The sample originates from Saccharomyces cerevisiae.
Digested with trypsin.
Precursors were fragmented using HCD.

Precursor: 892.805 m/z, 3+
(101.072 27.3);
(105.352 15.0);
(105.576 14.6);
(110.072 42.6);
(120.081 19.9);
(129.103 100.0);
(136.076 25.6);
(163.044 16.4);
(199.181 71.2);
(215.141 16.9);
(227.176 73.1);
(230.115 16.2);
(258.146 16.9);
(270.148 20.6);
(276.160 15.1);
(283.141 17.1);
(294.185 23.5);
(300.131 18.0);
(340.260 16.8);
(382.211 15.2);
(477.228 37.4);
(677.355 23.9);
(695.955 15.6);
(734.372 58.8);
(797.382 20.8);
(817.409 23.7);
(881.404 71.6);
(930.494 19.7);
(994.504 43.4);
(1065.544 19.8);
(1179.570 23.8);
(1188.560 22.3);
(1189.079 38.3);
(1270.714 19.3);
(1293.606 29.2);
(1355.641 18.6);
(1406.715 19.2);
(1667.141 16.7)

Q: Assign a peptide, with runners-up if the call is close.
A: LLLSGNTTLQTQINNAIM[+15.9949]GSLSNEK
Estimated confidence: 99%

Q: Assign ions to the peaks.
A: 129.103 [y1-H2O] | 227.176 [b2] | 881.404 [y8] | 199.181 [a2] | 734.372 [y7] | 994.504 [y9] | 477.228 [y4] | 1293.606 [y12] | 101.072 [Imm-Q] | 677.355 [y6] | 1179.570 [y11] | 817.409 [y8-CH4SO] | 1065.544 [y10] | 930.494 [y9-CH4SO] | 1270.714 [b12] | 1406.715 [y13] | 300.131 [int. NNA] | 258.146 [y2-H2O] | 215.141 [int. TL] | 340.260 [b3] | 230.115 [y4-H2O++] | 276.160 [y2]